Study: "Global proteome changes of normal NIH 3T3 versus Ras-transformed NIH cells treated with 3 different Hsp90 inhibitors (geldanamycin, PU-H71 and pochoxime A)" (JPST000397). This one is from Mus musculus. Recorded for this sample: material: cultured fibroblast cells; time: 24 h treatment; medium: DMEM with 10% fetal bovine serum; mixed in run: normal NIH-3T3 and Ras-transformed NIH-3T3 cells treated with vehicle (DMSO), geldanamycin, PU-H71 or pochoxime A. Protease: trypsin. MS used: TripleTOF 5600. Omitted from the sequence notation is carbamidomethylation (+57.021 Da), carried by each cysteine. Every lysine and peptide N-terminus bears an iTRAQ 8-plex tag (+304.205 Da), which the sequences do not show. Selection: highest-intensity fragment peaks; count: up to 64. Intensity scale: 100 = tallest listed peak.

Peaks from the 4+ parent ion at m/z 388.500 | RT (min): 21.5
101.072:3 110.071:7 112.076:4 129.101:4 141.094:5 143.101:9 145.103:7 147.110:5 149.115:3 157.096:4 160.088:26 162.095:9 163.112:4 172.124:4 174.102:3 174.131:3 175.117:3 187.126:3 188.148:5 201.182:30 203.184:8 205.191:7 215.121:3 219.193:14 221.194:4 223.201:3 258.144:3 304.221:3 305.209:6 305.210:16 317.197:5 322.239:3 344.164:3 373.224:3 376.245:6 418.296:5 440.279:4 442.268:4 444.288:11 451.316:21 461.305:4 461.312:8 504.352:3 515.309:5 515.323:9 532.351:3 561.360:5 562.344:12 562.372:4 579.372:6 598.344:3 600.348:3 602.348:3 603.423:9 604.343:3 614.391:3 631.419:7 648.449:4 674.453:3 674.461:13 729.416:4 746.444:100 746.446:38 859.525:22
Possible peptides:
1) RAVDLIQK, probability 0.99
Formula: C55[13C]14H123N19[15N]2O18
Monoisotopic mass: 1549.9765 Da
Share of listed intensity explained: 31%
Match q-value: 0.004
Taxon: Mus musculus
Measured neutral mass: 1549.971 Da
Stretches of unproven order: none
Peak identities:
101.072 3 none
110.071 7 none
112.076 4 none
129.101 4 none
141.094 5 none
143.101 9 none
145.103 7 none
147.110 5 none
149.115 3 none
157.096 4 none
160.088 26 none
162.095 9 none
163.112 4 none
172.124 4 none
174.102 3 none
174.131 3 none
175.117 3 none
187.126 3 none
188.148 5 none
201.182 30 none
203.184 8 none
205.191 7 none
215.121 3 none
219.193 14 none
221.194 4 none
223.201 3 none
258.144 3 none
304.221 3 none
305.209 6 none
305.210 16 intact tag
317.197 5 none
322.239 3 none
344.164 3 none
373.224 3 none
376.245 6 none
418.296 5 none
440.279 4 none
442.268 4 none
444.288 11 none
451.316 21 y1
461.305 4 none
461.312 8 b1
504.352 3 a2
515.309 5 none
515.323 9 b2-NH3
532.351 3 b2
561.360 5 y2-H2O
562.344 12 y2-NH3
562.372 4 none
579.372 6 y2
598.344 3 none
600.348 3 none
602.348 3 none
603.423 9 a3
604.343 3 none
614.391 3 b3-NH3
631.419 7 b3
648.449 4 none
674.453 3 none
674.461 13 none
729.416 4 b4-NH3
746.444 100 none
746.446 38 b4
859.525 22 b5